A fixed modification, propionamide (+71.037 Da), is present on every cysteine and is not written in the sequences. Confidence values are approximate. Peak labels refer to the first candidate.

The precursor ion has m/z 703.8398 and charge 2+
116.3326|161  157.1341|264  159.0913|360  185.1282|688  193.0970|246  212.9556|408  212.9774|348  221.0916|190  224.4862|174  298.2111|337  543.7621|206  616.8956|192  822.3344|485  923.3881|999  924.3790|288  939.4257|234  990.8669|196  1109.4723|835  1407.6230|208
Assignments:
  923.3881 y7
  1109.4723 y8
  185.1282 b2
  822.3344 y6
  159.0913 immonium W
  298.2111 b3
  157.1341 a2
First choice: IAIWTTECENR
Certainty: highly likely, 90%
Modifications: only the fixed ones
Molecular formula: C60H95N17O20S
Calculated monoisotopic mass: 1405.6660 Da
Mass error: -0.7 ppm
Explained intensity: 58%
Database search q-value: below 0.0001
Protein match: Eukaryotic translation initiation factor 4E (EIF4E, Q9N0T5)
Residues: 163-173
Taxon: Bos taurus
Neutral mass: 1405.665 Da

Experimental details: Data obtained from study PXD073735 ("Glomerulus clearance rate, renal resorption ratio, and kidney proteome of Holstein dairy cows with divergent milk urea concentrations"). organism=Bos taurus. Conditions of this sample: strain: German Holstein; material: kidney cortex and medulla; medium: total mixed ration, 15% crude protein. The digest was prepared with trypsin. The mass spectrometer used for acquisition was Q Exactive HF.